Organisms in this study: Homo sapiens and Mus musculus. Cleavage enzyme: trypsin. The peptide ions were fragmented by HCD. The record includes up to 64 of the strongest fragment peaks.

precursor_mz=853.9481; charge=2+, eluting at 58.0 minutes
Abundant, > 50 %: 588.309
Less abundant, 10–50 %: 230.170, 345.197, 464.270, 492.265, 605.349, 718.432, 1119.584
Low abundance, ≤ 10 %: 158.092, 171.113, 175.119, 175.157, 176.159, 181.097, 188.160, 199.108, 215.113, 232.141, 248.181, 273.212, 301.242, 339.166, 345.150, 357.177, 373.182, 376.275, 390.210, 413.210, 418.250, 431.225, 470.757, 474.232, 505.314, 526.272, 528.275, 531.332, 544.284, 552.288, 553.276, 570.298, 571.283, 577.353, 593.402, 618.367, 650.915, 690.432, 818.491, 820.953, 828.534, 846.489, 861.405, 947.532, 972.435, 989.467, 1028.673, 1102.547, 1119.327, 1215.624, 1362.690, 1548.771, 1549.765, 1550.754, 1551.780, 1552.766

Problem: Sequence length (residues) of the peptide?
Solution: 14 residues long.

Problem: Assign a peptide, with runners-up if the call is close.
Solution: [TMT6plex]-DFIIQTGDPTGTGR
Probability: 99%

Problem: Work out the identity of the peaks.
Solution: 588.309 -> y6+; 605.349 -> b3+; 492.265 -> b2+; 345.197 -> b1+; 230.170 -> tag ion; 1119.584 -> b8+; 718.432 -> b4+; 464.270 -> a2+; 577.353 -> a3+; 1102.547 -> y11+; 175.119 -> y1+; 571.283 -> y6-NH3+; 846.489 -> b5+; 570.298 -> y6-H2O+; 1362.690 -> y13+; 989.467 -> y10+; 390.210 -> y4+; 357.177 -> internal PTGT; 1215.624 -> y12+; 158.092 -> y1-NH3+; 861.405 -> y9+; 972.435 -> y10-NH3+; 947.532 -> b6+; 373.182 -> y4-NH3+; 171.113 -> internal PT-CO; 232.141 -> y2+; 215.113 -> y2-NH3+; 474.232 -> y5-NH3+; 199.108 -> internal PT; 818.491 -> a5+; 181.097 -> internal PT-H2O

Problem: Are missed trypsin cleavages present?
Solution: Zero.

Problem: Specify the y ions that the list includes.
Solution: y1, y2, y4, y6, y9, y10, y11, y12 and y13.